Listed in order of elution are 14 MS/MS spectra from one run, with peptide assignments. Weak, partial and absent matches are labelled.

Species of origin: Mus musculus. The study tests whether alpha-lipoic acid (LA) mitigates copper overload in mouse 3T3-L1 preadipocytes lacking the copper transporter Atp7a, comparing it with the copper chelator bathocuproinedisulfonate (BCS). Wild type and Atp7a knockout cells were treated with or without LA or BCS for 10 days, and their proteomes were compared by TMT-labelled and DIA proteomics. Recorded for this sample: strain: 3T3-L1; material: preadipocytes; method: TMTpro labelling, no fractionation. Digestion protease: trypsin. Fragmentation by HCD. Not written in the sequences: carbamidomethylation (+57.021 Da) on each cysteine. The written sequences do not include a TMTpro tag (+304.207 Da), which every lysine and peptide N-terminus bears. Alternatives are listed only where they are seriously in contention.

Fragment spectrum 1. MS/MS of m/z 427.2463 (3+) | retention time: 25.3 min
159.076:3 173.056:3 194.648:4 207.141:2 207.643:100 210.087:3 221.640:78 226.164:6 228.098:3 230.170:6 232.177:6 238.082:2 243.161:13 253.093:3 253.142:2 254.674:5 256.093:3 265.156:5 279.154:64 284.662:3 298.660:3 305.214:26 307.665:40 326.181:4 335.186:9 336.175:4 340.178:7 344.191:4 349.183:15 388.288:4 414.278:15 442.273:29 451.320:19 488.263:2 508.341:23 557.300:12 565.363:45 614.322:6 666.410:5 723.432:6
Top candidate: HGGTDGK [0.60]
Peak labels:
b1^2: 221.640
y1^2: 226.164
y2^2: 254.674
tag ion: 305.214
a1: 414.278
b1: 442.273
y1: 451.320
y2: 508.341

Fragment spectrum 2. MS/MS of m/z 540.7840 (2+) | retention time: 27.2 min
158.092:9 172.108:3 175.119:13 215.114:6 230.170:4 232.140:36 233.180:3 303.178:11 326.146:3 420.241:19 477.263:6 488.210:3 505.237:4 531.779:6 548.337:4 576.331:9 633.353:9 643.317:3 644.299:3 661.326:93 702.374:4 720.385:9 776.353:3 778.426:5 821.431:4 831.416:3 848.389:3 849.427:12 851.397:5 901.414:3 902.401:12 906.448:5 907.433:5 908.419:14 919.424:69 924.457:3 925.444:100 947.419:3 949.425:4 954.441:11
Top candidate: DGVGSEGR [0.99]
Theoretical neutral mass: 1079.5532 Da | Error: +0.2 ppm | Protein: Collagen alpha-3(VI) chain (Col6a3, E9PWQ3) | Organism: Mus musculus
Peak labels:
y1-NH3: 158.092
y1: 175.119
y2-NH3: 215.114
y2: 232.140
b1: 420.241
b2: 477.263
y5-NH3: 488.210
y5: 505.237
parent-H2O^2: 531.779
a3: 548.337
b3: 576.331
b4: 633.353
y7-H2O: 643.317
y7-NH3: 644.299
y7: 661.326
b5-H2O: 702.374
b5: 720.385
a6: 821.431
b6-H2O: 831.416
b6: 849.427
b7: 906.448

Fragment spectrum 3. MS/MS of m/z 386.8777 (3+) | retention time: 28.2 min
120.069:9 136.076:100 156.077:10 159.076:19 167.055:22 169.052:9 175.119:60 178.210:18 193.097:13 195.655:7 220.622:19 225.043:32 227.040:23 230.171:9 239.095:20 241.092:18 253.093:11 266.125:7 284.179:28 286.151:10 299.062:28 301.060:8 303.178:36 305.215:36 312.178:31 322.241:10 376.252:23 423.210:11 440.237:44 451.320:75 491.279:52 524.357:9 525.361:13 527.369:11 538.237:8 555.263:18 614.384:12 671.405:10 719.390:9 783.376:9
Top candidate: ADLDHQR [0.99]
Theoretical neutral mass: 1157.6114 Da | Error: -0.1 ppm | Protein: Ras-related protein R-Ras2 (Rras2, P62071) | Organism: Mus musculus
Peak labels:
y1: 175.119
y3^2: 220.622
y2-NH3: 286.151
y2: 303.178
tag ion: 305.215
b1: 376.252
y3-NH3: 423.210
y3: 440.237
b2: 491.279
y4-NH3: 538.237
y4: 555.263
b4: 719.390
y6: 783.376

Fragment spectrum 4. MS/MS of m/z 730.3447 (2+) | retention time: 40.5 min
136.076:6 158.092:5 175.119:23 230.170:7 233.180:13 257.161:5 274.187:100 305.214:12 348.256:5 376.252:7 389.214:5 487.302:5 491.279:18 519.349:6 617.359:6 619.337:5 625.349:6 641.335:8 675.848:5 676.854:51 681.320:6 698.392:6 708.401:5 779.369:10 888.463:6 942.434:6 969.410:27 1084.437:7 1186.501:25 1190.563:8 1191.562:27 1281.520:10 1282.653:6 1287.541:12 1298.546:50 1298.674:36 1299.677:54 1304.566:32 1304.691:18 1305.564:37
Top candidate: ADQCYEDVR [0.99]
Theoretical neutral mass: 1458.6734 Da | Error: +1.0 ppm | Protein: Coronin-1A (Coro1a, O89053) | Organism: Mus musculus
Peak labels:
immonium Y: 136.076
y1-NH3: 158.092
y1: 175.119
y2-NH3: 257.161
y2: 274.187
tag ion: 305.214
a1: 348.256
b1: 376.252
y3: 389.214
b2: 491.279
b3: 619.337
y5: 681.320
b4: 779.369
b5: 942.434
y7: 969.410
y8: 1084.437
b7: 1186.501

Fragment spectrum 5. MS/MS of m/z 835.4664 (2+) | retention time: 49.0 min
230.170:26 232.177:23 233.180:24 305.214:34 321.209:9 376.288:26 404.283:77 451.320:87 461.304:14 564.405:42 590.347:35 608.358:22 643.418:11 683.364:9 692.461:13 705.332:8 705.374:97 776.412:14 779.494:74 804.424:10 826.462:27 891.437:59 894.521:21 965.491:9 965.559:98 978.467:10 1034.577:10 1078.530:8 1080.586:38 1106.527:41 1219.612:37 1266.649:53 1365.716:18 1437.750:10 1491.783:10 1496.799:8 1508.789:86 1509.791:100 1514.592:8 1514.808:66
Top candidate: unknown

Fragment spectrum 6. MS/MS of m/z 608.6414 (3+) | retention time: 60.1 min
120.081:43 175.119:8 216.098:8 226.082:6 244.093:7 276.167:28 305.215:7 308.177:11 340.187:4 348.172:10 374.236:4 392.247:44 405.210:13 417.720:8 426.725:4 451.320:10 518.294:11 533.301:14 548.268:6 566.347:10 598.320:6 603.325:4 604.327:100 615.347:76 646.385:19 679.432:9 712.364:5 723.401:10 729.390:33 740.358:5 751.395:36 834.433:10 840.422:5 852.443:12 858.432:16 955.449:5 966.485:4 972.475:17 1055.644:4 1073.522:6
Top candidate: SPDFTNENPLETR [0.99]
Theoretical neutral mass: 1822.9022 Da | Error: +0.1 ppm | Protein: Sodium/potassium-transporting ATPase subunit alpha-1 (Atp1a1, Q8VDN2) | Organism: Mus musculus
Peak labels:
immonium F: 120.081
y1: 175.119
internal-TN: 216.098
internal-NE-H2O: 226.082
internal-NE: 244.093
y2: 276.167
tag ion: 305.215
y5^2: 308.177
internal-PLE: 340.187
b1: 392.247
y3: 405.210
y4: 518.294
y5-NH3: 598.320
b3: 604.327
y5: 615.347
y6-NH3: 712.364
a4: 723.401
y6: 729.390
b4: 751.395
b5-H2O: 834.433
y7-H2O: 840.422
b5: 852.443
y7: 858.432
y8-NH3: 955.449
b6: 966.485
y8: 972.475
y9: 1073.522

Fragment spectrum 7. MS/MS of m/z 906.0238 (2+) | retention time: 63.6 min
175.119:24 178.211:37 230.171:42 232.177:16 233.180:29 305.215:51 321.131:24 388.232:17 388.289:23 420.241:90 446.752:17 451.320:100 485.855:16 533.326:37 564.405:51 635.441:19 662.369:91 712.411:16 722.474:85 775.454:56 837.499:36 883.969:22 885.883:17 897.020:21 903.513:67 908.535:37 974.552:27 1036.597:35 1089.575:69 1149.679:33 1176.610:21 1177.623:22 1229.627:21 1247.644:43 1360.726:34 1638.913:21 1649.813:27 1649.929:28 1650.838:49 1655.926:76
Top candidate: DLELQADSAIK [0.99]
Theoretical neutral mass: 1810.0333 Da | Error: -0.2 ppm | Protein: Myosin-11 (Myh11, O08638) | Organism: Mus musculus
Peak labels:
tag ion: 305.215
b1: 420.241
y1: 451.320
b2: 533.326
y2: 564.405
y3: 635.441
b3: 662.369
y4: 722.474
b4: 775.454
y5: 837.499
parent-H2O^2: 897.020
b5: 903.513
y6: 908.535
b6: 974.552
y7: 1036.597
b7: 1089.575
y8: 1149.679
b8: 1176.610
b8 isotope: 1177.623
b9-H2O: 1229.627
b9: 1247.644
b10: 1360.726

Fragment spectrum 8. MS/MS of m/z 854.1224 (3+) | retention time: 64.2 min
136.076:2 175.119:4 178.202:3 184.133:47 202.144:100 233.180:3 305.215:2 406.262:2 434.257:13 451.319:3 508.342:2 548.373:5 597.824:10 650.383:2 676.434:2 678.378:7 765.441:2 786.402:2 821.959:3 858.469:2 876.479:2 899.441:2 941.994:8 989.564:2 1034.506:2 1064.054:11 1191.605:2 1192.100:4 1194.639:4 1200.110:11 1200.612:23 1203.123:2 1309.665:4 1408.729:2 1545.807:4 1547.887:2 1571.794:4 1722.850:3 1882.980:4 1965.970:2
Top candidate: EPFPTIYVDSQKENER [0.99]
Theoretical neutral mass: 2559.3466 Da | Error: -0.5 ppm | Protein: Asparagine--tRNA ligase, cytoplasmic (Nars1, Q8BP47) | Organism: Mus musculus
Peak labels:
immonium Y: 136.076
y1: 175.119
tag ion: 305.215
a1: 406.262
b1: 434.257
y7^2: 597.824
a3: 650.383
b3: 678.378
y10^2: 786.402
b5-H2O: 858.469
b5: 876.479
y13^2: 941.994
b6: 989.564
y15^2: 1064.054
y7: 1194.639
y8: 1309.665
y9: 1408.729
y10: 1571.794
y13: 1882.980

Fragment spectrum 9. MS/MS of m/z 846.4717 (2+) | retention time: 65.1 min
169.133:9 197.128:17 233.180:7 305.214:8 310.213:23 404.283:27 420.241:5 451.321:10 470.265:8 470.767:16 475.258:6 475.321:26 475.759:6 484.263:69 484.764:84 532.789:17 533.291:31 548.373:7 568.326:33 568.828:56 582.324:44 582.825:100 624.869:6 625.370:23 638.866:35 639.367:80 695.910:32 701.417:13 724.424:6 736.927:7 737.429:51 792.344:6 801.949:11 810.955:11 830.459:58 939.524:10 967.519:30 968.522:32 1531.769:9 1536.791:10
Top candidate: unassigned

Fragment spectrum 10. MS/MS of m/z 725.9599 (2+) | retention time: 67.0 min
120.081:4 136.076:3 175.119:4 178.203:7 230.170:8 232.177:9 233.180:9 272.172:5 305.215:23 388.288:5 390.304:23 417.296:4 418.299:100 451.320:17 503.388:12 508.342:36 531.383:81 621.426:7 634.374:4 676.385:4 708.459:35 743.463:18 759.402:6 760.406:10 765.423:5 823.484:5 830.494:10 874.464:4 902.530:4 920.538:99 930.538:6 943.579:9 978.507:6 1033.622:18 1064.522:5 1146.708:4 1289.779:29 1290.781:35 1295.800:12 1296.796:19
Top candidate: LIPDSIGK [0.99]
Theoretical neutral mass: 1449.9052 Da | Error: +0.0 ppm
Peak labels:
tag ion: 305.215
a1: 390.304
b1: 418.299
y1: 451.320
a2: 503.388
y2: 508.342
b2: 531.383
y3: 621.426
y4: 708.459
b4: 743.463
y5: 823.484
b5: 830.494
y6-H2O: 902.530
y6: 920.538
b6: 943.579
y7: 1033.622

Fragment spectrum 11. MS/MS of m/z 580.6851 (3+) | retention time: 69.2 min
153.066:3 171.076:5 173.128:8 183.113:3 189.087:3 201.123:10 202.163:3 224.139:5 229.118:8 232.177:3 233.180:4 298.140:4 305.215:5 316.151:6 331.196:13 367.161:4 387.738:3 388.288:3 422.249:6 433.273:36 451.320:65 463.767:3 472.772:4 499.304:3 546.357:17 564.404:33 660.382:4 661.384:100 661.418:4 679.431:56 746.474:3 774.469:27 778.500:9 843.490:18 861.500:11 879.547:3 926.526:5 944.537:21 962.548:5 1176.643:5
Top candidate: QIDLSTVDLK [0.99]
Theoretical neutral mass: 1739.0326 Da | Error: +0.5 ppm | Protein: Mesencephalic astrocyte-derived neurotrophic factor (Manf, Q9CXI5) | Organism: Mus musculus
Peak labels:
internal-ST-H2O: 171.076
internal-LS-CO: 173.128
internal-LS-H2O: 183.113
internal-ST: 189.087
internal-LS: 201.123
internal-ID: 229.118
internal-DLS-H2O: 298.140
tag ion: 305.215
internal-DLS: 316.151
b1: 433.273
y1: 451.320
b2: 546.357
y2: 564.404
b3: 661.384
y3-H2O: 661.418
y3: 679.431
a4: 746.474
b4: 774.469
y4: 778.500
b5-H2O: 843.490
b5: 861.500
y5: 879.547
b6-H2O: 944.537
b6: 962.548
b8: 1176.643

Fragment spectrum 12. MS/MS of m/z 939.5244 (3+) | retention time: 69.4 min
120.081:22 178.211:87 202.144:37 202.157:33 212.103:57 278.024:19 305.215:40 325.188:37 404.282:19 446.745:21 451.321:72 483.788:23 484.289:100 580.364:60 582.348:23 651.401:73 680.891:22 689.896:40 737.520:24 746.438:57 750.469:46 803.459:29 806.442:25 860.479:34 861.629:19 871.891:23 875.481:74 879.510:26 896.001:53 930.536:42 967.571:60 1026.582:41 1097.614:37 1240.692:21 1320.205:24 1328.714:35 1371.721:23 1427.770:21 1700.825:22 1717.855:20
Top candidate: KDDPVTNLNNAFEVAEK [0.99]
Theoretical neutral mass: 2815.5538 Da | Error: -0.8 ppm | Protein: Alpha-actinin-4 (Actn4, P57780) | Organism: Mus musculus
Peak labels:
immonium F: 120.081
tag ion: 305.215
y1: 451.321
b3^2: 484.289
y2: 580.364
b5^2: 582.348
y3: 651.401
b7-H2O^2: 680.891
b7^2: 689.896
b1: 737.520
b8^2: 746.438
y4: 750.469
b9^2: 803.459
b10^2: 860.479
y5: 879.510
b11^2: 896.001
b3: 967.571
y6: 1026.582
y7: 1097.614

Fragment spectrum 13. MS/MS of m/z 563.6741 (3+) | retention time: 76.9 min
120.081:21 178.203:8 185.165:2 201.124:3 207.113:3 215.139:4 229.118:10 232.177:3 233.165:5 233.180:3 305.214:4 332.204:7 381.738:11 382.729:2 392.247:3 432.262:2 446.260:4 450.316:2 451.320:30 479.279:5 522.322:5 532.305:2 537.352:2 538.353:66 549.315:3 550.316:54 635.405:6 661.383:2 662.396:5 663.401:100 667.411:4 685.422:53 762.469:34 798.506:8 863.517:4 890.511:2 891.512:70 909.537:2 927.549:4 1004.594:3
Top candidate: SSAIVEIFSK [0.99]
Theoretical neutral mass: 1688.0006 Da | Error: -0.1 ppm | Protein: LIM domain and actin-binding protein 1 (Lima1, Q9ERG0) | Organism: Mus musculus
Peak labels:
immonium F: 120.081
internal-VE-CO: 201.124
internal-VE: 229.118
tag ion: 305.214
b1: 392.247
y1: 451.320
b2: 479.279
a3: 522.322
b3-H2O: 532.305
y2: 538.353
b3: 550.316
a4: 635.405
b4: 663.401
y3-H2O: 667.411
y3: 685.422
b5: 762.469
y4: 798.506
a6: 863.517
b6: 891.512
y5-H2O: 909.537
y5: 927.549
b7: 1004.594

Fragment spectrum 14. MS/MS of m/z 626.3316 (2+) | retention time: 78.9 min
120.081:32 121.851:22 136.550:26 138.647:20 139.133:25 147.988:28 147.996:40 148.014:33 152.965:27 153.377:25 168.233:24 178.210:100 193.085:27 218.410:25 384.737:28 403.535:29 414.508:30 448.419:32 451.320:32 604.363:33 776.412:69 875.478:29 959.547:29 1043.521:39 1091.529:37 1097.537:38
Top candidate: unidentified